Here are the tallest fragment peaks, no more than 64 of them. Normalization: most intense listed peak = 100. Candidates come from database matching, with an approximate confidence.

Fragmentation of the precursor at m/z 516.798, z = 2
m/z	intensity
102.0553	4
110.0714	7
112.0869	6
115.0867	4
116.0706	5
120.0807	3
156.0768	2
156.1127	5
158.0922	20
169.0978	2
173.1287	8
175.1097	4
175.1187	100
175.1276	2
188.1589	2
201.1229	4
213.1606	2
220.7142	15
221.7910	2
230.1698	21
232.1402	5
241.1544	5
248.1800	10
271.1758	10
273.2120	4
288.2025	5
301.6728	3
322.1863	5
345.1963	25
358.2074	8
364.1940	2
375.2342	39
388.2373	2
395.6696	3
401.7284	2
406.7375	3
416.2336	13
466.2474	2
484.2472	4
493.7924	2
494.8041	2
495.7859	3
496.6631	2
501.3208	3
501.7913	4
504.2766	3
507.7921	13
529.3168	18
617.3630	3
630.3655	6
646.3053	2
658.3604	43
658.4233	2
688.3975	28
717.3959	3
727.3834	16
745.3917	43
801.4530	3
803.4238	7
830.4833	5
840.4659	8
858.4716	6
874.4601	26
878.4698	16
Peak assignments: 175.1187 = y1 +R; 288.2025 = y2 +I; 375.2342 = y3 +S; 504.2766 = y4 +E; 617.3630 = y5 +L; 688.3975 = y6 +A; 345.1963 = b1 +[TMT6plex]-D; 416.2336 = b2 +A; 529.3168 = b3 +L; 658.3604 = b4 +E; 745.3917 = b5 +S; 858.4716 = b6 +I; 158.0922 = y1-NH3; 271.1758 = y2-NH3; 358.2074 = y3-NH3; 727.3834 = b5-H2O; 840.4659 = b6-H2O; 388.2373 = a2; 501.3208 = a3; 630.3655 = a4; 717.3959 = a5; 830.4833 = a6; 507.7921 = parent-H2O^2; 173.1287 = int. SI-CO; 201.1229 = int. SI; 102.0553 = E immonium; 112.0869 = R-NH3 immonium; 230.1698 = whole tag
Interpretation: [TMT6plex]-DALESIR (0.60); else [TMT6plex]-DALESLR (0.40)
These differ only by I and L, which have the same mass.
Observed mass: 1031.581 Da

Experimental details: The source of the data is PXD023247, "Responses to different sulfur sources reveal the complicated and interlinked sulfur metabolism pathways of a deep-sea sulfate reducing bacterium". The sample analysed here came from Oceanidesulfovibrio marinus. Conditions of this sample: run type: fraction series; strain: CS1; material: cells. The digestion used trypsin. Instrument: Q Exactive Plus, HCD.